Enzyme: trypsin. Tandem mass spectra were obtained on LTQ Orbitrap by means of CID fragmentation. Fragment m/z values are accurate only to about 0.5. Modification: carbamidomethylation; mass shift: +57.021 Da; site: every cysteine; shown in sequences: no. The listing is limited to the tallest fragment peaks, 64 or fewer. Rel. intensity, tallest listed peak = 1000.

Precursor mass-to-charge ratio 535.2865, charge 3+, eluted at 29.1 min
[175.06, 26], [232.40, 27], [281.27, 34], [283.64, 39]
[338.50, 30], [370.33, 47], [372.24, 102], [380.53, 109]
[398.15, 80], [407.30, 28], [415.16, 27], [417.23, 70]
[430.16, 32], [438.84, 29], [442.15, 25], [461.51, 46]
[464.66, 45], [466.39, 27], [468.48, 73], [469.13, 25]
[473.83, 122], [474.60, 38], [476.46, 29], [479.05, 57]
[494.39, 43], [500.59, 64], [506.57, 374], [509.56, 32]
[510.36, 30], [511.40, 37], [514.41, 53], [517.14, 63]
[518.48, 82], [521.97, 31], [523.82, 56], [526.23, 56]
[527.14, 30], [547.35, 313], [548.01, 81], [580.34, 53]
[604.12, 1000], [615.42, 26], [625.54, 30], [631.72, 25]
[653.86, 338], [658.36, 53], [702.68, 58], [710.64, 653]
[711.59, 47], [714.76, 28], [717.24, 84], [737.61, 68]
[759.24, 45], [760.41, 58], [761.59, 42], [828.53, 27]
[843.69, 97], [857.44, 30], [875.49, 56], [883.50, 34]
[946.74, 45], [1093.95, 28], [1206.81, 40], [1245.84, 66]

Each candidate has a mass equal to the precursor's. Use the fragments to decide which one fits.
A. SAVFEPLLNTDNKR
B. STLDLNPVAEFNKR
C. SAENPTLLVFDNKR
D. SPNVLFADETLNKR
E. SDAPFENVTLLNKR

Answer: D (SPNVLFADETLNKR). Compare the matched b and y ions: 5 for A, 3 for B, 3 for C, 17 for D and 7 for E.

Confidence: almost certain, 99%
Peaks accounted for: {"y10++": 604.12, "y12++": 710.64, "y13+++": 506.57, "y9++": 547.35, "y8++": 473.83, "y6++": 380.53, "b4": 398.15, "y3": 417.23, "y6": 760.41, "y7": 875.49, "b6": 658.36, "y10": 1206.81, "b5": 511.40, "y1": 175.06}